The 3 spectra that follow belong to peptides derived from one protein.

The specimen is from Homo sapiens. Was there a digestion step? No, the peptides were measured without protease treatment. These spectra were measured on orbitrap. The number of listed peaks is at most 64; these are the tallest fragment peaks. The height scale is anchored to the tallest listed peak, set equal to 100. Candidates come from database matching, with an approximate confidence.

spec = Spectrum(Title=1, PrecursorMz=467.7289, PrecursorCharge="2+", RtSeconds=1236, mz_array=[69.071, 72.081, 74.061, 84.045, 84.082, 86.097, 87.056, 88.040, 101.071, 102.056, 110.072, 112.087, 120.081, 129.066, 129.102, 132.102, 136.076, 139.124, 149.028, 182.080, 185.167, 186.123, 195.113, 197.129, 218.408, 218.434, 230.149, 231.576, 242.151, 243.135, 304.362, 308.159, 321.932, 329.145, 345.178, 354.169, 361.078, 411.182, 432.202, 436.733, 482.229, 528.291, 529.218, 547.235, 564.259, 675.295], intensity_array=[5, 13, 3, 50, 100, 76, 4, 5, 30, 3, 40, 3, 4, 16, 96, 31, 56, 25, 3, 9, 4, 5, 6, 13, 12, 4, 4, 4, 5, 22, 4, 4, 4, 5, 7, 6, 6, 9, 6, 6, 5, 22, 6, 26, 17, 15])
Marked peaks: y1 +I 132.102, b2 +KT 230.149, b3 +D 345.178, b5 +SD 547.235, b6 +Q 675.295, y2-H2O 242.151, y2-NH3 243.135, b5-H2O 529.218, b6-H2O++ 329.145, immonium T 74.061, immonium Q-NH3 84.045, immonium K-NH3 84.082, immonium L/I 86.097, immonium D 88.040, immonium Q 101.071
Candidate: KTDSDQQI
Probability: 0.99

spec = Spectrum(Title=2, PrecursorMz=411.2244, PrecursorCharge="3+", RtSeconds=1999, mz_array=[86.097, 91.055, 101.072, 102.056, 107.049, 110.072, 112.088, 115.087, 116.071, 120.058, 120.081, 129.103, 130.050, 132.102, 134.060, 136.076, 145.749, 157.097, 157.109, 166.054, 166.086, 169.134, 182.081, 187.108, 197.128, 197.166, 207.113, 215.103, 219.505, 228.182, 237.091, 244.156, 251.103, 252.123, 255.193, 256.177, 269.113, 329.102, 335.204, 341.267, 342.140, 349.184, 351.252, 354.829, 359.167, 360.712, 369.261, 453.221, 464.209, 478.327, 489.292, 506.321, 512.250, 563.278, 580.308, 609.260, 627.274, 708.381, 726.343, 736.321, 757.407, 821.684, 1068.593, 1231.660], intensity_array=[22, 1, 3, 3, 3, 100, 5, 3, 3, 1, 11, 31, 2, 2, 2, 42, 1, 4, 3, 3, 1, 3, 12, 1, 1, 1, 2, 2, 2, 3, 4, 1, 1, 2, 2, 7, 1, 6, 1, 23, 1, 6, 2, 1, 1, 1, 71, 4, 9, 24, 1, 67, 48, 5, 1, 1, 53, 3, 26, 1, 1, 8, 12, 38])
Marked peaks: y1 +Y 182.081, y2 +S 269.113, y4 +SR 512.250, y5 +D 627.274, y6 +V 726.343, b2 +RV 256.177, b3 +L 369.261, b4 +H 506.321, b6++ +VD 360.712, y2-H2O 251.103, y5-H2O 609.260, b3-H2O 351.252, b4-NH3 489.292, a2 228.182, a3 341.267, a4 478.327, parent 1231.660, int VD-CO 187.108, int VD 215.103, int DSR 359.167, immonium L/I 86.097, immonium H 110.072, immonium R-NH3 112.088, immonium Y 136.076
Candidate: RVLHVDSRSY
Probability: 0.99

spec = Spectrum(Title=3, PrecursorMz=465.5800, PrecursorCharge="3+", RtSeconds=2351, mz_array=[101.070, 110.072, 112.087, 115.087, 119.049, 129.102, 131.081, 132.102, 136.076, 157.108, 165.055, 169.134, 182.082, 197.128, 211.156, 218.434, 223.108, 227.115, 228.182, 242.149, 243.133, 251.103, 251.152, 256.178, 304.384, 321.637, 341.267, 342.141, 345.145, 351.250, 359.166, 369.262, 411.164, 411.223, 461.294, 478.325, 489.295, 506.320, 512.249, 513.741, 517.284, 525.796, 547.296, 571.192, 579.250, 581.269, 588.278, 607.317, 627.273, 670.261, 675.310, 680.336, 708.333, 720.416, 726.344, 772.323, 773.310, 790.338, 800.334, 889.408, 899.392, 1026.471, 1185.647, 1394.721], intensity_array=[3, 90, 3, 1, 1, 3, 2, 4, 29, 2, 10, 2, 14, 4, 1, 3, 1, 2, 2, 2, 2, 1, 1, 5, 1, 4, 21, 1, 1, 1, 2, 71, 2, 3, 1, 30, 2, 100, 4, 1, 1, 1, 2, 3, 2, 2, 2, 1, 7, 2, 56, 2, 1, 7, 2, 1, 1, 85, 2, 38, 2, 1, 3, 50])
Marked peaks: y1 +Y 182.082, y2 +Y 345.145, y4 +RS 588.278, y5 +S 675.310, y6 +D 790.338, y7 +V 889.408, y8 +H 1026.471, y8++ 513.741, b2 +RV 256.178, b3 +L 369.262, b4 +H 506.320, b6 +VD 720.416, b9++ +SRS 525.796, y6-H2O 772.323, y6-NH3 773.310, b3-H2O 351.250, b4-NH3 489.295, b9-NH3++ 517.284, a2 228.182, a3 341.267, a4 478.325, parent 1394.721, int SY-CO 223.108, int SY 251.103, int LH 251.152, int DSR 359.166, immonium H 110.072, immonium R-NH3 112.087, immonium Y 136.076
Candidate: RVLHVDSRSYY
Probability: 0.99

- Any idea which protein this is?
  Rab proteins geranylgeranyltransferase component A 1 (CHM, P24386).

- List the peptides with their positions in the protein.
  RVLHVDSRSY (33-42), RVLHVDSRSYY (33-43), KTDSDQQI (465-472).

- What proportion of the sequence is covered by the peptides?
  The coverage comes to 19 of 653 residues, or 3%.